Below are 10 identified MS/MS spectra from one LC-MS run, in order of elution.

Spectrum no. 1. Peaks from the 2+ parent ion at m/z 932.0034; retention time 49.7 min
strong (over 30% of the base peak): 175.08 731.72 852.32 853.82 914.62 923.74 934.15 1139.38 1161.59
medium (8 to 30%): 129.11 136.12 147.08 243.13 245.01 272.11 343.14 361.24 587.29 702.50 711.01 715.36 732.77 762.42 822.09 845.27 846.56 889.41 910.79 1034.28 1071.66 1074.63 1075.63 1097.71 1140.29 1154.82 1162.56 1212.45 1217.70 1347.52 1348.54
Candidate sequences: {"GFRNGNFGVLVATNVAAR": 0.90}
Peak identities:
- y1, 175.08
- y7, 702.50
- y9, 914.62
- y12, 1217.70
- b3, 361.24
- b11, 1161.59
- b3-18, 343.14
- b11 iso1, 1162.56

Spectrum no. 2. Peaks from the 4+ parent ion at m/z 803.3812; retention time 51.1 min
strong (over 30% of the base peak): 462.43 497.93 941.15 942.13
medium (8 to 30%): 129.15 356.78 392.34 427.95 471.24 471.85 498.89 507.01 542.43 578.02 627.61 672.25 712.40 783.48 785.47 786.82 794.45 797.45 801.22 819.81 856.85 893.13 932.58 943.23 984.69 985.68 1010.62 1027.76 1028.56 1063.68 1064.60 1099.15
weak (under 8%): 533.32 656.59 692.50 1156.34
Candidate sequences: {"RPAASSAAAASAAASSPAGGGGEAQELLEHCGVCR": 0.90}
Peak identities:
- b8, 712.40
- b8(2+), 356.78
- b9, 783.48
- b9(2+), 392.34
- b10(2+), 427.95
- b11(2+), 471.24
- b12(2+), 507.01
- b13(2+), 542.43
- b14(2+), 578.02
- b11-18(2+), 462.43
- b12-18(2+), 497.93
- b13-18(2+), 533.32
- a1, 129.15

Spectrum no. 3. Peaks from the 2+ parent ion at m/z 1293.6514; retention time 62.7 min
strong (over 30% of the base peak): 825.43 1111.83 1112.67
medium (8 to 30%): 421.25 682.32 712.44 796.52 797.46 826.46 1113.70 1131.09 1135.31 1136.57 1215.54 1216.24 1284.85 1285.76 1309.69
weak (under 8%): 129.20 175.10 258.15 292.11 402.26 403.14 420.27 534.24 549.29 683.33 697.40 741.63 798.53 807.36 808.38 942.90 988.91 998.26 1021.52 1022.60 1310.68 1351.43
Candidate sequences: {"KYQEYIPVQSGASPELNPFYQK": 0.90}
Peak identities:
- y5, 682.32
- y6, 796.52
- y9, 1135.31
- b2, 292.11
- b4, 549.29
- b5, 712.44
- b6, 825.43
- y1-18, 129.20
- y2-17, 258.15
- y3-17, 421.25
- b3-18, 402.26
- b6-18, 807.36
- b6-17, 808.38
- a6, 797.46
- precursor-18(2+), 1284.85
- y5 iso1, 683.33
- b6 iso1, 826.46

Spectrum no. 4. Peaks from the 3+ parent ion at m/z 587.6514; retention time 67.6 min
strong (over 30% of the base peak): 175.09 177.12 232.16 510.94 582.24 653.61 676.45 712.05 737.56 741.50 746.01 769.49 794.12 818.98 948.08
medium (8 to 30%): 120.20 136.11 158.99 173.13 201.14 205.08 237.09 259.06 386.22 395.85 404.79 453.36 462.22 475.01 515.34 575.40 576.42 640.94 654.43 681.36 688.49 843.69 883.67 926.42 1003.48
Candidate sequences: {"NRDTFRDDLLNLLR": 0.99}
Peak identities:
- y1, 175.09
- y3(2+), 201.14
- y4, 515.34
- y6, 741.50
- y11(2+), 688.49
- y12(2+), 746.01
- b2(2+), 136.11
- b3, 386.22
- b6(2+), 395.85
- b7(2+), 453.36
- b8(2+), 510.94
- b12(2+), 737.56
- b13(2+), 794.12
- immonium F, 120.20

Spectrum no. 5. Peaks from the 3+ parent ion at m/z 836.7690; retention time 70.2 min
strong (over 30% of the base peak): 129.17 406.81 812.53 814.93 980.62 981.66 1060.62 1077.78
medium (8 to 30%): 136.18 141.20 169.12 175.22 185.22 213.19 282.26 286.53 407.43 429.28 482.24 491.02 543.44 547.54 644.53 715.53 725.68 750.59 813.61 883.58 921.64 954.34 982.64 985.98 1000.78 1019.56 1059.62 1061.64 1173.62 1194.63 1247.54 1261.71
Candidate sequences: {"FAKMPDEPMEAPALPAPTAPIVSK": 0.90}
Peak identities:
- y5, 543.44
- y7, 715.53
- y8, 812.53
- y8(2+), 406.81
- y9, 883.58
- y10, 980.62
- y10(2+), 491.02
- y11(2+), 547.54
- y13, 1261.71
- b11, 1247.54
- y1-18, 129.17
- y4-17, 429.28
- y10 iso1, 981.66

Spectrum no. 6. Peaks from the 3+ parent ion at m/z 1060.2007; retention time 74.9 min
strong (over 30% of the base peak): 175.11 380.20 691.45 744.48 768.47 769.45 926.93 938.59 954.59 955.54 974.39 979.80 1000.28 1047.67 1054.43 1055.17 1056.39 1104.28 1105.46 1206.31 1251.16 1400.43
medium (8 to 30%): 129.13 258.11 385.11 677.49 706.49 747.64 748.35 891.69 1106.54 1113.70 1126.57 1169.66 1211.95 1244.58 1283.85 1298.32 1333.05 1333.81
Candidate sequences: {"LEHGFYSNAPQHIWSENTIWPQGVLVR": 0.90}
Peak identities:
- y1, 175.11
- y7, 768.47
- y7(2+), 385.11
- y8, 954.59
- y12(2+), 706.49
- y19(3+), 744.48
- y22(2+), 1298.32
- y24(2+), 1400.43
- y25(3+), 979.80
- b3, 380.20
- b11, 1244.58
- b12(2+), 691.45
- b13(2+), 748.35
- b20(2+), 1206.31
- b18-18(2+), 1047.67
- precursor-18(3+), 1054.43
- y7 iso1, 769.45
- y8 iso1, 955.54

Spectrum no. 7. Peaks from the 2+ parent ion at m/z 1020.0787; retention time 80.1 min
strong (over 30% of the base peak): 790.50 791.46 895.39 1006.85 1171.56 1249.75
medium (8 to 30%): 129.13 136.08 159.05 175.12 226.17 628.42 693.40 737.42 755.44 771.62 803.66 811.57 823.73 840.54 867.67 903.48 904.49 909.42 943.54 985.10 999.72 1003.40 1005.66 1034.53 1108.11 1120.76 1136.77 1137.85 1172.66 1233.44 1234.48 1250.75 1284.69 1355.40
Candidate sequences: {"LVGLDGTVIHMLPPPPVQR": 0.90}
Peak identities:
- y1, 175.12
- y6, 693.40
- y7, 790.50
- y8, 903.48
- y9, 1034.53
- y10, 1171.56
- y11, 1284.69
- y14(2+), 771.62
- b8, 755.44
- b10, 1005.66
- b11, 1136.77
- b12, 1249.75
- b8-18, 737.42
- a7, 628.42
- a9, 840.54
- y7 iso1, 791.46
- y8 iso1, 904.49
- b11 iso1, 1137.85
- y10 iso1, 1172.66
- b12 iso1, 1250.75

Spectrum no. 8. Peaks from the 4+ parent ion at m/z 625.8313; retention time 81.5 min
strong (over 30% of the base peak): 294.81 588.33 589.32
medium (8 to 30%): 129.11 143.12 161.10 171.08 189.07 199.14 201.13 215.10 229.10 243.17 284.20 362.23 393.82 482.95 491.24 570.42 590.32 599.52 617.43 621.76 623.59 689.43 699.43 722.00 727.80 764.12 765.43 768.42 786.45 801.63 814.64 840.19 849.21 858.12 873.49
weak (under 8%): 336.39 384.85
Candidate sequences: {"STIEEDLKKLIDLESPTPESQK": 0.90}
Peak identities:
- y3, 362.23
- y4, 491.24
- y5, 588.33
- y5(2+), 294.81
- y6, 689.43
- y7, 786.45
- y7(2+), 393.82
- y8, 873.49
- b2, 189.07
- b14(2+), 814.64
- b15(2+), 858.12
- y1-18, 129.11
- y6-18(2+), 336.39
- y7-18, 768.42
- y7-18(2+), 384.85
- b2-18, 171.08
- b3-18, 284.20
- b15-18(2+), 849.21
- a2, 161.10
- y5 iso1, 589.32

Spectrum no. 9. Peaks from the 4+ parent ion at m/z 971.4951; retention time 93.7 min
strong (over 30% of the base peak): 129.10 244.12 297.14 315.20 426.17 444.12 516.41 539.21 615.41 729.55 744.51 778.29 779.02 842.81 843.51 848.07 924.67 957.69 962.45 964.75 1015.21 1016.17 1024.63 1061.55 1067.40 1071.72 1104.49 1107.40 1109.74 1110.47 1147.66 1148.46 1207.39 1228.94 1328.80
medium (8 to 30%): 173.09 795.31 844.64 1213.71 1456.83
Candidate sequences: {"EANELQQWITEKEAALTNEEVGADLEQVEVLQKK": 0.99}
Peak identities:
- y4, 516.41
- y5, 615.41
- y6, 744.51
- y7, 843.51
- y11, 1328.80
- y17(2+), 964.75
- y18(2+), 1015.21
- y19(2+), 1071.72
- y20(2+), 1107.40
- y22(2+), 1207.39
- y23(3+), 848.07
- y25(3+), 924.67
- y26(3+), 962.45
- y29(3+), 1109.74
- y30(3+), 1147.66
- b3, 315.20
- b4, 444.12
- y1-18, 129.10
- b3-18, 297.14
- b4-18, 426.17
- b5-18, 539.21
- b7-18, 795.31
- a2, 173.09
- y10 or b10, 1213.71
- y13 or b26(2+), 1456.83
- y7 iso1, 844.64

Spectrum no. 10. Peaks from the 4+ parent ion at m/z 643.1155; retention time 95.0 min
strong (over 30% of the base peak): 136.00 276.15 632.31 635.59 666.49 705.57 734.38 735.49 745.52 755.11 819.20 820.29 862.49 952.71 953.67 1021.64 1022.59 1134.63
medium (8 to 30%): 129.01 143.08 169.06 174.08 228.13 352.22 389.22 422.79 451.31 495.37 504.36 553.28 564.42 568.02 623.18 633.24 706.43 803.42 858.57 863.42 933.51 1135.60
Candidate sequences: {"NSLTHIPGIGAVFQIYIIKDLEK": 0.99}
Peak identities:
- y2, 276.15
- y3, 389.22
- y4, 504.36
- y5, 632.31
- y6, 745.52
- y7, 858.57
- y8, 1021.64
- y9, 1134.63
- y9(2+), 568.02
- y11(2+), 705.57
- y12(2+), 755.11
- y14(2+), 819.20
- y17(2+), 952.71
- y17(3+), 635.59
- b5, 553.28
- b6, 666.49
- b9, 933.51
- y1-18, 129.01
- b8-17, 803.42
- a2, 174.08
- immonium Y, 136.00
- y8 iso1, 1022.59
- y9 iso1, 1135.60

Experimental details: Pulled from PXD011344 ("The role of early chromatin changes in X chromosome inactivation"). The sample is from Mus musculus. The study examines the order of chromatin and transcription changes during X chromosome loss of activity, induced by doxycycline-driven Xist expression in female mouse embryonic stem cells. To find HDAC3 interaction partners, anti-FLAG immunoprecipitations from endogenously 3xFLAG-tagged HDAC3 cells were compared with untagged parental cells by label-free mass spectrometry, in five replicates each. Conditions of this sample: strain: TX1072 female embryonic stem cell line or derived clone; material: embryonic stem cell nuclear extract; extract: anti-FLAG immunoprecipitation, on-bead digest. Enzymatic digestion was performed using trypsin. MS2 spectra: HCD, acquired on Orbitrap Fusion. The fragment scans are low resolution (about ±0.5 m/z).